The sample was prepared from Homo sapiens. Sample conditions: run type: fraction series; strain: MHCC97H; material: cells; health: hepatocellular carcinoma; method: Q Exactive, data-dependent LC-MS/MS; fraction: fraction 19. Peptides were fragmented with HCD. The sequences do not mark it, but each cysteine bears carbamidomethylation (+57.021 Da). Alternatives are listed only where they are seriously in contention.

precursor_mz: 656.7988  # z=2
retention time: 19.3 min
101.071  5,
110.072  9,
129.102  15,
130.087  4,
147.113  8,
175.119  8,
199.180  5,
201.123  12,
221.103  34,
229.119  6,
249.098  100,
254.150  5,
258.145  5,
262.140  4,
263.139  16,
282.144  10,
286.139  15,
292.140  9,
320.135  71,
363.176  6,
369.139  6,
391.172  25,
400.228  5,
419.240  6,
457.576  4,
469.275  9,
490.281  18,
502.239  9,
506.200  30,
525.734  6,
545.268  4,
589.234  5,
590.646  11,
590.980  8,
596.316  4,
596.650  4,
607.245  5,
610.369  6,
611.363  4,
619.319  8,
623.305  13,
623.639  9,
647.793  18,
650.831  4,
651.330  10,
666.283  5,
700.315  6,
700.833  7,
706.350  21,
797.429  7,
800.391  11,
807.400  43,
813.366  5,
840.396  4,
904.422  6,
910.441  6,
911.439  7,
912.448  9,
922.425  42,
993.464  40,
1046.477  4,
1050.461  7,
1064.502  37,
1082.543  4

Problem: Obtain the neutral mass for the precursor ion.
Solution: In daltons, 1311.583, from (m/z − 1.00728) × 2.

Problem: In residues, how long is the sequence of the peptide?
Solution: 12 amino acid residues.

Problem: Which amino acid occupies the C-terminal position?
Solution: F, that is, phenylalanine.

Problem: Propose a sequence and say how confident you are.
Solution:
#1 [Gln->pyro-Glu]-QHAADTSEARPF, confident, 99%

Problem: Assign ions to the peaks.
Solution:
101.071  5 [imm(Q)],
110.072  9 [imm(H)],
129.102  15 [unassigned],
130.087  4 [unassigned],
147.113  8 [unassigned],
175.119  8 [unassigned],
199.180  5 [unassigned],
201.123  12 [unassigned],
221.103  34 [a2],
229.119  6 [unassigned],
249.098  100 [b2],
254.150  5 [unassigned],
258.145  5 [unassigned],
262.140  4 [unassigned],
263.139  16 [y2],
282.144  10 [unassigned],
286.139  15 [unassigned],
292.140  9 [a3],
320.135  71 [b3],
363.176  6 [a4],
369.139  6 [unassigned],
391.172  25 [b4],
400.228  5 [unassigned],
419.240  6 [y3],
457.576  4 [unassigned],
469.275  9 [unassigned],
490.281  18 [y4],
502.239  9 [unassigned],
506.200  30 [b5],
525.734  6 [b10^2],
545.268  4 [unassigned],
589.234  5 [b6-18],
590.646  11 [unassigned],
590.980  8 [unassigned],
596.316  4 [unassigned],
596.650  4 [unassigned],
607.245  5 [b6],
610.369  6 [unassigned],
611.363  4 [unassigned],
619.319  8 [y5],
623.305  13 [unassigned],
623.639  9 [unassigned],
647.793  18 [precursor-18^2],
650.831  4 [unassigned],
651.330  10 [unassigned],
666.283  5 [unassigned],
700.315  6 [unassigned],
700.833  7 [unassigned],
706.350  21 [y6],
797.429  7 [unassigned],
800.391  11 [unassigned],
807.400  43 [y7],
813.366  5 [unassigned],
840.396  4 [unassigned],
904.422  6 [y8-18],
910.441  6 [unassigned],
911.439  7 [unassigned],
912.448  9 [unassigned],
922.425  42 [y8],
993.464  40 [y9],
1046.477  4 [unassigned],
1050.461  7 [b10],
1064.502  37 [y10],
1082.543  4 [unassigned]